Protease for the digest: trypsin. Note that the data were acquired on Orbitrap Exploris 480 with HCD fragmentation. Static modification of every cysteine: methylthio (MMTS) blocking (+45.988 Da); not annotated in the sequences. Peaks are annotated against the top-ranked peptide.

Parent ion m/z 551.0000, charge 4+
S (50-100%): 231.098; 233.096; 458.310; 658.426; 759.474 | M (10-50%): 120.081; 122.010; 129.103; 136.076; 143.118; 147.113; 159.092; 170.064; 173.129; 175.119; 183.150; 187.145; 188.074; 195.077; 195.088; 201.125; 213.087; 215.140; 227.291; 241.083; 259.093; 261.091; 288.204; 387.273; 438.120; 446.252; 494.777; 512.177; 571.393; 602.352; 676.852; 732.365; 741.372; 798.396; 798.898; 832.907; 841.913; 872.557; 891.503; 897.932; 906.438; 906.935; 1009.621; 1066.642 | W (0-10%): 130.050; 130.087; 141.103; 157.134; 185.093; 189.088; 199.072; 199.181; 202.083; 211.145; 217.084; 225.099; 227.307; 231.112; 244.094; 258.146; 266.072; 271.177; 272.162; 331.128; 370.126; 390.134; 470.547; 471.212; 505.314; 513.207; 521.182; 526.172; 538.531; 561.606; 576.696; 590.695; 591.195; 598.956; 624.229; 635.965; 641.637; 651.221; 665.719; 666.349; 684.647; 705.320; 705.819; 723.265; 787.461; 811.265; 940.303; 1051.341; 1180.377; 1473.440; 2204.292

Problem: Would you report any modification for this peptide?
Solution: No.

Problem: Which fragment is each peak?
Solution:
y1	175.119
y2	288.204
y3	387.273
y4	458.310
y5	571.393
y6	658.426
y7	759.474
y8	872.557
y9	1009.621
y9++	505.314
y10	1066.642
y11++	602.352
y12++	676.852
y13++	741.372
y14++	798.396
y15++	841.913
y15+++	561.606
y16++	906.438
b2	261.091
b3	390.134
y2-NH3	271.177
y13-H2O++	732.365
y15-H2O++	832.907
a2	233.096
int. SL-CO	173.129
int. IT-CO	187.145
int. TS	189.088
int. HG	195.088
int. ES-H2O	199.072
int. SL	201.125
int. SN	202.083
int. IT	215.140
int. ES	217.084
int. EE-CO	231.098
int. EE-H2O	241.083
int. NE	244.094
int. EE	259.093
int. SLA	272.162
int. ESN	331.128
y14++ iso1	798.898
y16++ iso1	906.935

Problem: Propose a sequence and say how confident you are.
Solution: MEEESNECHGHITSLAVLR - 0.99

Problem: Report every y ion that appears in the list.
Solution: y1, y2, y3, y4, y5, y6, y7, y8, y9, y10, y11, y12, y13, y14, y15 and y16.